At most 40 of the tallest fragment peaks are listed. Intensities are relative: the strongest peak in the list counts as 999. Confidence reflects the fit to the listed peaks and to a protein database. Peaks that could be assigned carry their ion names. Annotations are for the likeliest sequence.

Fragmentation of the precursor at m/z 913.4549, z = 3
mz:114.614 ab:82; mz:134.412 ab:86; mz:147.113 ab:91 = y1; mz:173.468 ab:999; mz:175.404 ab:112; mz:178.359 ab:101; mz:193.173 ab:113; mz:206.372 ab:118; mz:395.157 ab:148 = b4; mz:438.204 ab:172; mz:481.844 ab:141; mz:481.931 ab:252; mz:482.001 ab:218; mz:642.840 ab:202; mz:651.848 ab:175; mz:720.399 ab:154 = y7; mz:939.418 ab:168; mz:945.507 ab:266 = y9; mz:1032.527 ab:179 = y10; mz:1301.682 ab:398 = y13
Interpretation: [Gln->pyro-Glu]-QEGPATQVDSAVGTLPATSPQSTSVQAK
Estimated probability: 60%
Runners-up: nothing close

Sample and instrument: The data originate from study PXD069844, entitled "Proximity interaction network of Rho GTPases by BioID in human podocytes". Species of origin: Homo sapiens. Experimental condition: material: immortalized podocytes, streptavidin pulldown; treatment: BioID bait Rac1; genotype: wild type. Proteins were proteolysed with trypsin. The spectra were recorded on Orbitrap Fusion.